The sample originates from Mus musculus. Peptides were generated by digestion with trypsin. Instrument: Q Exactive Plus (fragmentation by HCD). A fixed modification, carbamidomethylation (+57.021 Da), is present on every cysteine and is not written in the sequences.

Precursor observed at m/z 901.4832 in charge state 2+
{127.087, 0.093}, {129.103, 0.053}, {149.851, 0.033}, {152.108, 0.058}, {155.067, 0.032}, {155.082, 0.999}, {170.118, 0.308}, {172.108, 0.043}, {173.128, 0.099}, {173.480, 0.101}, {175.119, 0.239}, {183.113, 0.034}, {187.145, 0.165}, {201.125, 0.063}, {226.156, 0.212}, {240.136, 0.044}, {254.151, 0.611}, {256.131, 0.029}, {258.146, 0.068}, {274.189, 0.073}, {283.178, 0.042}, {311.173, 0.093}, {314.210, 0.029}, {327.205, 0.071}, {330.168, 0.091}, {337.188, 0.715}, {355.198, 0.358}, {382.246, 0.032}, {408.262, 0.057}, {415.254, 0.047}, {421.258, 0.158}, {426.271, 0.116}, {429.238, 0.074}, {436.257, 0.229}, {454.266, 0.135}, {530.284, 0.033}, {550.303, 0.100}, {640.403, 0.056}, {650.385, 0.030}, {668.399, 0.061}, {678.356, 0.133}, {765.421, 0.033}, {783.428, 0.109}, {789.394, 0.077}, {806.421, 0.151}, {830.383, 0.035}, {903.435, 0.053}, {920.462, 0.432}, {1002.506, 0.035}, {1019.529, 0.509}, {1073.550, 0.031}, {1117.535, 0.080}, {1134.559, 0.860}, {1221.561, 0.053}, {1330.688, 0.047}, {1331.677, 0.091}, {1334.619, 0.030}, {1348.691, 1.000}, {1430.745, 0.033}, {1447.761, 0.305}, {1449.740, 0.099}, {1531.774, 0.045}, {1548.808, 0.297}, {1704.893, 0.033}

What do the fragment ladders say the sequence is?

In neutral form, the 2+ precursor at m/z 901.4832 has a mass of 1800.952 Da.

y ladder as read from the C-terminus, with water plus a proton (19.018) as the base:
y1 175.119: +156.101 = R
y2 274.189: +99.070 = V
y3 421.258: +147.069 = F
y4 550.303: +129.045 = E
y5 678.356: +128.053 = Q
y6 806.421: +128.065 = Q
y7 920.462: +114.041 = N
y8 1019.529: +99.067 = V
y9 1134.559: +115.030 = D
y 1348.691: +214.132 = possibly L/I + T (order not shown)
y 1447.761: +99.070 = V
y 1548.808: +101.047 = T
y 1704.893: +156.085 = possibly R, or G + V (order not shown)
Beyond the last y ion, up to the whole peptide (MH+): 97.07 = P

Starting from a proton (1.007), the b series reads from the N-terminus:
b2 155.082: +154.075 = possibly G + P (order not shown)
b3 254.151: +99.069 = V
b4 355.198: +101.047 = T
b5 454.266: +99.068 = V
b 668.399: +214.133 = possibly L/I + T (order not shown)
b 783.428: +115.029 = D

Across the two ladders, b 155.082 to the complement of y 1704.893: 57.01 = G

These singly charged ions give only part of the sequence: PGVTV{214.133}DVNQQEFVR.

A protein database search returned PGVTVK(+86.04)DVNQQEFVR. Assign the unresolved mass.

- K(+86.04): calculated 214.132, observed 214.133
The peptide's calculated mass is 1800.937 Da.

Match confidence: 0.90
Peak assignments:
175.119 → y1
274.189 → y2
421.258 → y3
550.303 → y4
678.356 → y5
806.421 → y6
920.462 → y7
1019.529 → y8
1134.559 → y9
1348.691 → y10
1447.761 → y11
1548.808 → y12
1704.893 → y14
155.082 → b2
254.151 → b3
355.198 → b4
454.266 → b5
668.399 → b6
783.428 → b7
789.394 → y6-17
903.435 → y7-17
1002.506 → y8-17
1117.535 → y9-17
1330.688 → y10-18
1531.774 → y12-17
337.188 → b4-18
436.257 → b5-18
650.385 → b6-18
765.421 → b7-18
127.087 → a2
226.156 → a3
327.205 → a4
426.271 → a5
640.403 → a6
173.128 → int. VT-28
183.113 → int. VT-18
201.125 → int. VT
240.136 → int. GVT-18
258.146 → int. GVT
314.210 → int. VK(+86.04)
330.168 → int. K(+86.04)D
415.254 → int. TVK(+86.04)
429.238 → int. VK(+86.04)D
530.284 → int. TVK(+86.04)D